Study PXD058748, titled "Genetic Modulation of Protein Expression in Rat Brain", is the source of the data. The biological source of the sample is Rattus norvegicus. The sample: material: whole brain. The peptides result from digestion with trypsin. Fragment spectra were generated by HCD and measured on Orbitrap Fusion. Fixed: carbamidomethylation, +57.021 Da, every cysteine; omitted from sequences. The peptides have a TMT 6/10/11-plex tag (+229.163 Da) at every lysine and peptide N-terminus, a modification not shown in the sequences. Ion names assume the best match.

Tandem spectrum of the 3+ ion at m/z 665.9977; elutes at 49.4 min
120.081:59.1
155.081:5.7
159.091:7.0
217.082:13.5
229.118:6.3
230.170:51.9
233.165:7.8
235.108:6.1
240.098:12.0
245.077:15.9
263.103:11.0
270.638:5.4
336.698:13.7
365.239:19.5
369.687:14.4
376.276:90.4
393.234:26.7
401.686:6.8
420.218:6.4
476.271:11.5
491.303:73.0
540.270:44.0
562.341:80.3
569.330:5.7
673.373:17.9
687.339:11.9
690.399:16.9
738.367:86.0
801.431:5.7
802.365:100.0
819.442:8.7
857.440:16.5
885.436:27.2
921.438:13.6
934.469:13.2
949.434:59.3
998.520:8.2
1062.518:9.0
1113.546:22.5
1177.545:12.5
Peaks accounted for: 376.28 y1 +K | 491.30 y2 +D | 562.34 y3 +A | 690.40 y4 +Q | 819.44 y5 +E | 934.47 y6 +D | 393.23 b1 +Y | 540.27 b2 +M[+15.9949] | 687.34 b3 +F | 802.37 b4 +D | 949.43 b5 +F | 1062.52 b6 +L | 1177.55 b7 +D | 673.37 y4-NH3 | 336.70 y4-H2O++ | 801.43 y5-H2O | 476.27 b2-CH4SO | 738.37 b4-CH4SO | 885.44 b5-CH4SO | 998.52 b6-CH4SO | 1113.55 b7-CH4SO | 365.24 a1 | 921.44 a5 | 217.08 internal DE-CO | 229.12 internal LD | 235.11 internal FD-CO | 245.08 internal DE | 263.10 internal FD | 120.08 F immonium | 230.17 whole tag
Proposed sequence: YM[+15.9949]FDFLDEQADK [almost certain, 99%]
Mods: oxidation on M2; Chemical formula: C85[13C]8H136N16[15N]2O28S; Theoretical neutral mass: 1994.9701 Da; Explained intensity: 91%; Cleavages seen: 11 of 11; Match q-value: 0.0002; Observed mass: 1994.971 Da; Residues whose order the peaks leave open: none